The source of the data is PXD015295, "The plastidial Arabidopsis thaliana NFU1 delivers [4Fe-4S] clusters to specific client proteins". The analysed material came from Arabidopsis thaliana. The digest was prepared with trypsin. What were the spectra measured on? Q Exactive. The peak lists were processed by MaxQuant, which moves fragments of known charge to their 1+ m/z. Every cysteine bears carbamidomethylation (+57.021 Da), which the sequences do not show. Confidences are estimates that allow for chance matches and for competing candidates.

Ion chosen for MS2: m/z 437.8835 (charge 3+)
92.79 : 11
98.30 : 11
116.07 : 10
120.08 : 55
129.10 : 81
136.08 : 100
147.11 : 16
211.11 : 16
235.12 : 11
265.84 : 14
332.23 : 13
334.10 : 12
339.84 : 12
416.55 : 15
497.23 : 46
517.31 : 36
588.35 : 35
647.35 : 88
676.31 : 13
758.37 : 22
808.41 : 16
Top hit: M[Oxidation]ADAVGYAGQKGK
Match confidence: high
Formula: C55H90N16O19S | Explained intensity: 54% | Cleavages seen: 4 of 12 | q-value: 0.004 | From protein: Oleosin 21.2 kDa (At5g40420, Q39165) | Protein's organism: Arabidopsis thaliana | Neutral mass: 1310.629 Da | Residues the ladder does not order: M1-Y7, G9-Q10, K11-G12
Identified fragments:
- 147.11: y1
- 332.23: y3
- 517.31: y5
- 588.35: y6
- 129.10: y1-H2O
- 497.23: b6-CH4SO
- 416.55: prec-CH4SO^3+
- 136.08: imm. Y